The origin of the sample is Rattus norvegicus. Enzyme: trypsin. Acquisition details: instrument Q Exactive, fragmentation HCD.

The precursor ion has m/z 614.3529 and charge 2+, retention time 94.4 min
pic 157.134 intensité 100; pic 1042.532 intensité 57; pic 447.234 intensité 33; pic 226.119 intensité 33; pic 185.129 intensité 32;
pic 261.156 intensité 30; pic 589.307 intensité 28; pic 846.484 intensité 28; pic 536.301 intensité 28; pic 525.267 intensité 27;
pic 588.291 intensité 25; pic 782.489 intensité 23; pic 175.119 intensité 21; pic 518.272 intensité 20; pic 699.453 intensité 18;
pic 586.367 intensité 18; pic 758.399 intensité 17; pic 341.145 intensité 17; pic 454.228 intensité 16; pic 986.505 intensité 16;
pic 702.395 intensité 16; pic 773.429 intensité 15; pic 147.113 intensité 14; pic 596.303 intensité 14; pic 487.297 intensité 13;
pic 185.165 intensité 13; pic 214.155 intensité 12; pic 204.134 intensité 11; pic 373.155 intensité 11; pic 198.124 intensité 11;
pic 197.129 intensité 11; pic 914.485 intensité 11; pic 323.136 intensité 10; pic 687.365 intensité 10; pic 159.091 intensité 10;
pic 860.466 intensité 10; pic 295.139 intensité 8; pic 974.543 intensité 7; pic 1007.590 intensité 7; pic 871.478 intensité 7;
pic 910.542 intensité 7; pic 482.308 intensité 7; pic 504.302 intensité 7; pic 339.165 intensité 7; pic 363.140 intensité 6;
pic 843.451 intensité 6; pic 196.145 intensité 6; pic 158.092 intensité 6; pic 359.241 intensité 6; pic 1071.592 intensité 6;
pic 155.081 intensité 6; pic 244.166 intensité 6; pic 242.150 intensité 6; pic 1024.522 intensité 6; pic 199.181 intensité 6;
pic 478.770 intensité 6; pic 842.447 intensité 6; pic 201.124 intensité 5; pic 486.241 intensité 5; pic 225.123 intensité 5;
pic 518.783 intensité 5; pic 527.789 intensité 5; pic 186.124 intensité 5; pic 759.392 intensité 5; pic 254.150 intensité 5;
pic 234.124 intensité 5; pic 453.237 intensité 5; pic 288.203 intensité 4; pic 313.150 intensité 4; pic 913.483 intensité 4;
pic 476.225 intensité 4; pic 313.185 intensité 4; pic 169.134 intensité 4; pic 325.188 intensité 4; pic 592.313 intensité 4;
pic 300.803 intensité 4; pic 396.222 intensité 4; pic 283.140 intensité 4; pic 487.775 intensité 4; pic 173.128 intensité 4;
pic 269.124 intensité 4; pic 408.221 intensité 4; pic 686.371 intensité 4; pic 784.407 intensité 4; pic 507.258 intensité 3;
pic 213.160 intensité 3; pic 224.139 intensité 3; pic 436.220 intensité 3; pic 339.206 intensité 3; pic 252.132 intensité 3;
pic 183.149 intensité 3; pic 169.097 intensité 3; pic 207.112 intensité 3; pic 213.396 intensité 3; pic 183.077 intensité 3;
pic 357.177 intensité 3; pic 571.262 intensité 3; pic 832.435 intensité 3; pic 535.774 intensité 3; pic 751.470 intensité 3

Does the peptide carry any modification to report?
Yes: oxidation on M5.

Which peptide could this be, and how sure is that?
1. GVPQM[+15.9949]IVQAIR, probability 90%

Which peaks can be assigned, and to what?
175.119 y(1)+
288.203 y(2)+
359.241 y(3)+
487.297 y(4)+
586.367 y(5)+
699.453 y(6)+
846.484 y(7)+
974.543 y(8)+
487.775 y(8)++
1071.592 y(9)+
536.301 y(9)++
254.150 b(3)+
158.092 y(1)-NH3+
782.489 y(7)-CH4SO+
910.542 y(8)-CH4SO+
504.302 y(9)-CH4SO++
527.789 y(9)-NH3++